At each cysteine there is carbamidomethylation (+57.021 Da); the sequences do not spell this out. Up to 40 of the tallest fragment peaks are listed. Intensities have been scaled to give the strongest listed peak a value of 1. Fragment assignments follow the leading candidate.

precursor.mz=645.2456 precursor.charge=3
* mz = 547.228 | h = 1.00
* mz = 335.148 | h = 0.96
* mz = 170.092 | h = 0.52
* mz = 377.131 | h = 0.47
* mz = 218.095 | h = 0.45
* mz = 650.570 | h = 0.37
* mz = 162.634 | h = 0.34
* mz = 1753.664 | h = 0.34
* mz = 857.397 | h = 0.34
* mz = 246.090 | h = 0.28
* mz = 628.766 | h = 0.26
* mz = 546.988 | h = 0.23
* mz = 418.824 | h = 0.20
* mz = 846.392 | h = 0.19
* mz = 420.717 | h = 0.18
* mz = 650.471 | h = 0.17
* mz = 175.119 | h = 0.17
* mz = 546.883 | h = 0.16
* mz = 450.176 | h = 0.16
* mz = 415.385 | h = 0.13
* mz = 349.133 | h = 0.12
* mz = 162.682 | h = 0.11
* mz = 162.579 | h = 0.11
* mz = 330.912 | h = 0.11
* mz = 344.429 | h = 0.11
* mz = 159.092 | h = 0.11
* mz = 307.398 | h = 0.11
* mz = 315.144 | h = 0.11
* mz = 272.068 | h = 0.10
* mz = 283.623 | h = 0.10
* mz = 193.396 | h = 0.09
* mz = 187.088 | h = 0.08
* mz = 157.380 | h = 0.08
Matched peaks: 175.119 = y1, 335.148 = y2, 450.176 = y3, 547.228 = y4, 246.090 = b2, 377.131 = b3, 857.397 = y7-H3PO4, 218.095 = a2, 349.133 = a3, 315.144 = internal WQ, 159.092 = W immonium
Likeliest peptide: NMMWQCQLS(ph)QPDCR
How sure: 99%
Formula: C74H117N24O27PS4
Calculated mass: 1932.7140 Da
Precursor mass error: +0.5 ppm
Bonds covered: 6 of 13
Precursor neutral mass: 1932.715 Da
Residues the ladder does not order: N1-M2, W4-Q10

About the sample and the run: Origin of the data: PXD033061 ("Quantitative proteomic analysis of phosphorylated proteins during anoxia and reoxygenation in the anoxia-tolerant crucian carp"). Source species: Carassius carassius. Conditions of this sample: material: brain; extract: phosphopeptides (TiO2 enrichment). Protease used: trypsin. Note that the instrument was Q Exactive.